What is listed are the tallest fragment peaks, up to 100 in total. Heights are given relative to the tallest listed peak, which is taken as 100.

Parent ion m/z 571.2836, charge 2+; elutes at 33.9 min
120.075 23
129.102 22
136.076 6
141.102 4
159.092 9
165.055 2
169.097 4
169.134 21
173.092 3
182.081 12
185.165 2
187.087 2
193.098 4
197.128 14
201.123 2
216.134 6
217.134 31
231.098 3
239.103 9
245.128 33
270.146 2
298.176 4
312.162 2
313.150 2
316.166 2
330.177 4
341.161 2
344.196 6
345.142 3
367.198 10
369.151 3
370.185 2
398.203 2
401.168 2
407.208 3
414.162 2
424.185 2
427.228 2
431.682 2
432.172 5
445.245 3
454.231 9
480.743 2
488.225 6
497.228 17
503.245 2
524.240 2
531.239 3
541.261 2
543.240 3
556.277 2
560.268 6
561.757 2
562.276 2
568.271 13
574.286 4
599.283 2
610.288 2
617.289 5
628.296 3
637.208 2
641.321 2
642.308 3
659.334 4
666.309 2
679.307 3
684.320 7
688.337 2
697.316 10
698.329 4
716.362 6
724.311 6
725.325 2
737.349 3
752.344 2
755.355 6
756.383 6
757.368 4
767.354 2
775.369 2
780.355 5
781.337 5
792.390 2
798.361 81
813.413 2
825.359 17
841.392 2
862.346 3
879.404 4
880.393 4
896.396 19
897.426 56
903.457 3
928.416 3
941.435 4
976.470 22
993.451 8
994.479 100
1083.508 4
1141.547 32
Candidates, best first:
- FPVTENSKGY (confidence 0.99)
Elemental formula: C52H76N12O17
Precursor mass error: +6.6 ppm
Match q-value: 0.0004
Source protein: Nicotinamide phosphoribosyltransferase (NAMPT, P43490)
Taxon: Homo sapiens
Fragment annotation:
- immonium Y, 136.076
- internal PV-CO, 169.134
- y1, 182.081
- internal PV, 197.128
- internal VT, 201.123
- internal SK, 216.134
- a2, 217.134
- internal TE, 231.098
- y2, 239.103
- b2, 245.128
- internal PVT, 298.176
- internal NSK, 330.177
- b3, 344.196
- internal TEN, 345.142
- y3, 367.198
- internal TENS, 432.172
- b4, 445.245
- y4, 454.231
- b9^2, 480.743
- internal PVTEN, 541.261
- b5-H2O, 556.277
- precursor-H2O^2, 562.276
- y5, 568.271
- b5, 574.286
- internal PVTENS, 628.296
- y6-H2O, 679.307
- b6, 688.337
- y6, 697.316
- b7, 775.369
- y7-H2O, 780.355
- y7-NH3, 781.337
- y7, 798.361
- y8, 897.426
- b8, 903.457
- y9-H2O, 976.470
- y9, 994.479
- precursor, 1141.547

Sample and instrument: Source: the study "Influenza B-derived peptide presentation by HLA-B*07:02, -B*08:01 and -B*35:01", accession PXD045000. The sample derives from Homo sapiens. No protease was added before measurement. Instrument = Q Exactive.